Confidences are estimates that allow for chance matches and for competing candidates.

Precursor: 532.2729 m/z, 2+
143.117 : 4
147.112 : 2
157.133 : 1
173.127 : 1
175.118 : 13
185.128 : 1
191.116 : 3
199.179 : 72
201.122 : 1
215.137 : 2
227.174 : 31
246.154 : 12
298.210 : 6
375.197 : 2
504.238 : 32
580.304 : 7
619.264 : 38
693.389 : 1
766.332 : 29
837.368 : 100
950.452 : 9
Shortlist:
* LIAFN[+0.9840]EEAR [99%]
Modifications: deamidation on N5 | Precursor neutral mass: 1062.531 Da | Residues whose order the peaks leave open: none
Assignments: int(IA-CO) at 157.133 | y1 at 175.118 | int(IA) at 185.128 | a2 at 199.179 | b2 at 227.174 | y2 at 246.154 | b3 at 298.210 | y3 at 375.197 | y4 at 504.238 | y5 at 619.264 | y6 at 766.332 | y7 at 837.368 | y8 at 950.452

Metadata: Paleoproteomic study of ancient dental calculus from 40 individuals at archaeological sites across the interior Tibetan Plateau, spanning the late Neolithic to the Imperial period, to trace the onset of dairy consumption. Individuals were grouped by whether they came from arable or non-arable (high-altitude steppe) regions. Extraction blanks and ancient sheep bone positive controls were processed with each of five extraction batches. Sample details: extract: SP3 protein extraction, tryptic peptides. The digest was prepared with trypsin. The mass spectrometer was Q Exactive.